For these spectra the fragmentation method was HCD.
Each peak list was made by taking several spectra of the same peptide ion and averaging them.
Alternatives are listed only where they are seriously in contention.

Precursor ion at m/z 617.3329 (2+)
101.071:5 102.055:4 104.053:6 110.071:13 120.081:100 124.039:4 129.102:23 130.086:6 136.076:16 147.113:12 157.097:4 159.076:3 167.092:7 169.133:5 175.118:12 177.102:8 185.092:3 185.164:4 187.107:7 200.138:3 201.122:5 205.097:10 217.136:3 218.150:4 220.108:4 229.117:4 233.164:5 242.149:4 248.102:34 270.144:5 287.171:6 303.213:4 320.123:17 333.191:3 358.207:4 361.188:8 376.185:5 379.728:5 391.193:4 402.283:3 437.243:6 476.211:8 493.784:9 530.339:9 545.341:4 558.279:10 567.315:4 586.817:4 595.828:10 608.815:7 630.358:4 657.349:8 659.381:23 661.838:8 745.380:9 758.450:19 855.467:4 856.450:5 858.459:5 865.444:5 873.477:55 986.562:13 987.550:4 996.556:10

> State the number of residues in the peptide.
10 residues in total.

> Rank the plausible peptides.
1. [Carbamyl]-GFIDVEQVRK, probability 0.99

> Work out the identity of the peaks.
y1: 147.113
y2: 303.213
y3: 402.283
y4: 530.339
y5: 659.381
y6: 758.450
y6++: 379.728
y7: 873.477
y7++: 437.243
y8: 986.562
y8++: 493.784
y9++: 567.315
b2: 248.102
b3: 361.188
b4: 476.211
y1-H2O: 129.102
y1-NH3: 130.086
y7-H2O: 855.467
y7-NH3: 856.450
a2: 220.108
a3: 333.191
prec-NH3++: 608.815
internal-ID-CO: 201.122
internal-ID: 229.117
internal-FID: 376.185
Imm-Q: 101.071
Imm-E: 102.055
Imm-F: 120.081
y8 M+1: 987.550

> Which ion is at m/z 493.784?
Ion: y8++. m/z: 493.784. Corresponds to the last 8 residues (IDVEQVRK), charge 2+.